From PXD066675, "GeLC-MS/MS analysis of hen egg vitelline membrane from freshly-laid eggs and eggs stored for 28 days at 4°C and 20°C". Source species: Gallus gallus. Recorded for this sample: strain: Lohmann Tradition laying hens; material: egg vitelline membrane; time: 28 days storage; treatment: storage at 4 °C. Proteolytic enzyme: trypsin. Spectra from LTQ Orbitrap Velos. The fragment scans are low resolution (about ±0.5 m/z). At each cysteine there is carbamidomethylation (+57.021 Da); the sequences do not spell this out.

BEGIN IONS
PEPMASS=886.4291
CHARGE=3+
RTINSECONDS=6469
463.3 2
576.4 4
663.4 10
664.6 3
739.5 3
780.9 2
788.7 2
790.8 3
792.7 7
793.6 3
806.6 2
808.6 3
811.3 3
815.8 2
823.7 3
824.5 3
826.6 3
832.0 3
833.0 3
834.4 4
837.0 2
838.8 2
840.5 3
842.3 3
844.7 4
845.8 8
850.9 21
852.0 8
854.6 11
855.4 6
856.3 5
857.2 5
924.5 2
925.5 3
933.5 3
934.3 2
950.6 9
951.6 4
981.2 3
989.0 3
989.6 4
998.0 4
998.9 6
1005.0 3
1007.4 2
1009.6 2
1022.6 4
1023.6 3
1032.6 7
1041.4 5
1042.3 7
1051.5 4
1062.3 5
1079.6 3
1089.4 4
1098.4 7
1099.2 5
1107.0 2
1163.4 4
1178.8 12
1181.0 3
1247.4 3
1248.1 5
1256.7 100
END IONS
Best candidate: GFQIMPHVQYIYTEASESLCGVK (prob. 0.90)
Modified residues: only the fixed ones
Molecular formula: C119H181N29O36S2
Cleavages seen: 5 of 22
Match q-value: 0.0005
From protein: Metalloproteinase inhibitor 3 (TIMP3, P26652)
Species: Gallus gallus
Observed mass: 2656.265 Da
Residues the ladder does not order: G1-T13, A15-E17, C20-K23
Interpreted peaks: 463.3 is y4; 576.4 is y5; 663.4 is y6; 664.6 is y6 M+1; 845.8 is b14-H2O(2+); 854.6 is b14(2+); 950.6 is y9; 951.6 is y9 M+1; 1079.6 is y10